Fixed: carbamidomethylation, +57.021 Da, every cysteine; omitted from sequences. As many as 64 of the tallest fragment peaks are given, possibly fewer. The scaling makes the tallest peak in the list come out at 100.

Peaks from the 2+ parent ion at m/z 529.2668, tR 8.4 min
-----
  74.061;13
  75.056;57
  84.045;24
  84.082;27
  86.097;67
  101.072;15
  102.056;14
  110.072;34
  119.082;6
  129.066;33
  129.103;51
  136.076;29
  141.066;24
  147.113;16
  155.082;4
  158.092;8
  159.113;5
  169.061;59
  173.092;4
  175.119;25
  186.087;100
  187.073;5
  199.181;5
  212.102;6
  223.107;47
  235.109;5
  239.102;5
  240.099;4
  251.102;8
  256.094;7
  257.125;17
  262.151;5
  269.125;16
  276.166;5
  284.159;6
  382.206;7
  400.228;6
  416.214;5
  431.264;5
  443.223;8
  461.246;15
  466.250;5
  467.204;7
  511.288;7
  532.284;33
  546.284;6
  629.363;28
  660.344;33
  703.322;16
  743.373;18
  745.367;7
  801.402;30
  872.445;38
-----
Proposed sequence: GQAGDTPGNLK
Probability: 0.99
PTMs: none; Elemental formula: C43H72N14O17; Monoisotopic mass: 1056.5200 Da; Precursor mass error: -0.9 ppm; Share of listed intensity explained: 52%; Bonds covered: 5 of 10; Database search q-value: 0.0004; Protein match: Peptidase M1 membrane alanine aminopeptidase domain-containing protein (MXAN_3159, Q1D7L1); Organism: Myxococcus xanthus; Observed mass: 1056.519 Da
Fragment assignments:
ion	m/z
Imm-T	74.061
Imm-Q-NH3	84.045
Imm-K-NH3	84.082
Imm-L/I	86.097
Imm-Q	101.072
y1-H2O	129.103
y1	147.113
a2	158.092
b2-NH3	169.061
b2	186.087
b3-NH3	240.099
b3	257.125
internal PGN	269.125
internal PGNL	382.206
y4	431.264
y5-NH3	511.288
y6	629.363
y8	801.402
y9	872.445

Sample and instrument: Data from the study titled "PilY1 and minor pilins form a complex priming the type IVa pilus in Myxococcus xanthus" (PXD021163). Origin (species): Myxococcus xanthus DK 1622. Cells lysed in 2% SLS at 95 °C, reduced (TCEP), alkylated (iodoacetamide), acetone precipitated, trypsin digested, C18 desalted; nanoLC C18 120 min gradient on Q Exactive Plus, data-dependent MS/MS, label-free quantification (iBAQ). Digestion enzyme: trypsin.